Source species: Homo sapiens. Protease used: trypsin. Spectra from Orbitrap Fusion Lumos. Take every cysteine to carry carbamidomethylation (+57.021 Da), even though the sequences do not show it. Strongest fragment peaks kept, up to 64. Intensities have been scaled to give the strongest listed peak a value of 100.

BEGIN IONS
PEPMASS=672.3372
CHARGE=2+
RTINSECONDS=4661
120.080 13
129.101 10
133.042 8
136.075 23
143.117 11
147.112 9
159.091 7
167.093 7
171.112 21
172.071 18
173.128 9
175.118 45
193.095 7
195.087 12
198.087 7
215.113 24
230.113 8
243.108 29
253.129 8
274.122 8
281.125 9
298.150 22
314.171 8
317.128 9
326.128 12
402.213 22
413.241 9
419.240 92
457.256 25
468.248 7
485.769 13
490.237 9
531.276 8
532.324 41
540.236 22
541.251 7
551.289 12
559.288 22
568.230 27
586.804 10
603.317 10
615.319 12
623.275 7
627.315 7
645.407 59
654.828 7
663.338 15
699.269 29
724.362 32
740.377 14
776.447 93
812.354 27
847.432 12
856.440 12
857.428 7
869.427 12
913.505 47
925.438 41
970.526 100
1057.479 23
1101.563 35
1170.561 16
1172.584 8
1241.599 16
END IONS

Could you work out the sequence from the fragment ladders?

The precursor appears at m/z 672.3372 with charge 2+; its neutral mass is 1342.660 Da.

The y series is read from the C-terminus and starts from water plus a proton (19.018):
y1 175.118: +156.100 = R
y3 419.240: +244.122 = a gap (could be F + P, or L/I + M, in either order)
y4 532.324: +113.084 = L/I
y5 645.407: +113.083 = L/I
y6 776.447: +131.040 = M
y7 913.505: +137.058 = H
y8 970.526: +57.021 = G
y9 1101.563: +131.037 = M
Last y ion to whole peptide (MH+): 242.10 = a gap (could be N + Q, in either order)

Here is the b series, read from the N-terminus and starting from a proton (1.007):
b ion 172.071: +171.064 = a gap (could be G + N, in either order)
b ion 243.108: +71.037 = A
b ion 568.230: +325.122 = an unresolved gap
b ion 699.269: +131.039 = M
b ion 812.354: +113.085 = L/I
b ion 925.438: +113.084 = L/I
From the end of the b ladder to the whole peptide (MH+, less water): 400.22 = an unresolved gap

Result: (171.064 Da)AMGHMLL(244.122 Da)R, incomplete where a mass is shown. Any L could be I.

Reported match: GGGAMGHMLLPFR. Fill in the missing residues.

Gap 171.064 -> GGG (171.064)
Gap 244.122 -> PF (244.121)
The whole peptide comes to 1342.664 Da, against 1342.660 measured.

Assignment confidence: confident, 99%
Ion assignments: 120.080 [F immonium] | 167.093 [internal GH-CO] | 172.071 [b(3)] | 175.118 [y(1)] | 195.087 [internal GH] | 215.113 [a(4)] | 243.108 [b(4)] | 317.128 [internal GGAM] | 326.128 [internal MGH] | 402.213 [y(3)-NH3] | 419.240 [y(3)] | 457.256 [y(7)^2+] | 485.769 [y(8)^2+] | 532.324 [y(4)] | 540.236 [a(7)] | 551.289 [y(9)^2+] | 568.230 [b(7)] | 586.804 [y(10)^2+] | 615.319 [y(11)^2+] | 645.407 [y(5)] | 663.338 [parent-H2O^2+] | 699.269 [b(8)] | 776.447 [y(6)] | 812.354 [b(9)] | 913.505 [y(7)] | 925.438 [b(10)] | 970.526 [y(8)] | 1101.563 [y(9)]